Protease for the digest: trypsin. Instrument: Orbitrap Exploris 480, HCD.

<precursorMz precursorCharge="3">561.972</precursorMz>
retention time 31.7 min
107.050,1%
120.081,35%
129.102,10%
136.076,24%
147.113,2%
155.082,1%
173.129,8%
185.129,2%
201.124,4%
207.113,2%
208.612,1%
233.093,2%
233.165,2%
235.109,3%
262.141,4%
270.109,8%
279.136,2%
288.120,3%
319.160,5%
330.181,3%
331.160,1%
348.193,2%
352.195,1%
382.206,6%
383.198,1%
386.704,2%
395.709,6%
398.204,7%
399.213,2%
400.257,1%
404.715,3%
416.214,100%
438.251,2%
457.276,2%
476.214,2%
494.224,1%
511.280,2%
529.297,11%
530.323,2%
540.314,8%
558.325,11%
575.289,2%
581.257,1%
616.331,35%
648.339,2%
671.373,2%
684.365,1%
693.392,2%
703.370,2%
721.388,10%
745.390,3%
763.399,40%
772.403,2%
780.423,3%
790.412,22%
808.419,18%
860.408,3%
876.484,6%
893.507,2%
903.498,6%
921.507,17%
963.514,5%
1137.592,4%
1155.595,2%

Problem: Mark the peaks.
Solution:
y1 +K	147.113
y2 +D	262.141
y3 +G	319.160
y4 +P	416.214
y4^2+	208.612
y5 +I	529.297
y6 +S	616.331
y7 +F	763.399
y7^2+	382.206
y8 +L	876.484
y9 +S	963.514
b4	400.257
b5 +G	457.276
b6 +T	558.325
b7 +Y	721.388
b8 +S	808.419
b8^2+	404.715
b9 +L	921.507
b11 +FS	1155.595
y1-H2O	129.102
y4-H2O	398.204
y7-H2O	745.390
b6-H2O	540.314
b7-H2O	703.370
b7-H2O^2+	352.195
b8-H2O	790.412
b8-H2O^2+	395.709
b9-H2O	903.498
b11-H2O	1137.592
a7	693.392
a8	780.423
a9	893.507
int(PG)	155.082
int(VT-CO)	173.129
int(VT)	201.124
int(FS-CO)	207.113
int(FS)	235.109
int(PGD)	270.109
int(SLF-H2O)	330.181
int(TAGT)	331.160
int(SLF)	348.193
imm F	120.081
imm Y	136.076

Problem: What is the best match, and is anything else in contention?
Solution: KVTAGTYSLFSIPGDK
Assignment confidence: secure
Lower-ranked matches: none in contention

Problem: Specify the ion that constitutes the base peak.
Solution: The peak at m/z 416.214 is assigned to y4, which represents the last 4 residues (PGDK), charge 1+.

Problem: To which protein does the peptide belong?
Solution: Asparagine synthetase B (Celly_2289, F0RGB8, Cellulophaga lytica), residues 95 to 110.

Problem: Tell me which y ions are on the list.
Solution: y1, y2, y3, y4, y5, y6, y7, y8 and y9.